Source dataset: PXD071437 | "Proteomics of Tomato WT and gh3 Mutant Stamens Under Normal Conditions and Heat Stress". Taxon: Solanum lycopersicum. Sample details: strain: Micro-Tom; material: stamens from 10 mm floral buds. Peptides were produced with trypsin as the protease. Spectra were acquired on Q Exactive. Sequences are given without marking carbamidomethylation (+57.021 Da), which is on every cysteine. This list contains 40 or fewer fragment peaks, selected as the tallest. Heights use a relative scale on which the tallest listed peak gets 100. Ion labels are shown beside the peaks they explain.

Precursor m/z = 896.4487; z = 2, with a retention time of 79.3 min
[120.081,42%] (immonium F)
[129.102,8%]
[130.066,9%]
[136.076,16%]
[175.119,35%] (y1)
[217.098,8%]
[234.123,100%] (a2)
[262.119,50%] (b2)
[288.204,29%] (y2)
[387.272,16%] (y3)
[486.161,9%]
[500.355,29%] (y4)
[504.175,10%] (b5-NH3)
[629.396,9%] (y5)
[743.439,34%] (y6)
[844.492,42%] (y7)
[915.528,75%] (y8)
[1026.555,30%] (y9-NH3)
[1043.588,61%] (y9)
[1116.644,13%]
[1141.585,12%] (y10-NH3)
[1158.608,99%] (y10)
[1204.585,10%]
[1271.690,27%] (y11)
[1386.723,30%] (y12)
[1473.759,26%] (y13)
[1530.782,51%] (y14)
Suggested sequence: NFGSDLDQATNELVIR
Reliability: confident, 99%
Molecular formula: C76H122N22O28
Calculated mass: 1790.8799 Da
Precursor error: +1.6 ppm
Backbone bonds with an ion: 14 of 15
Species: Solanum lycopersicum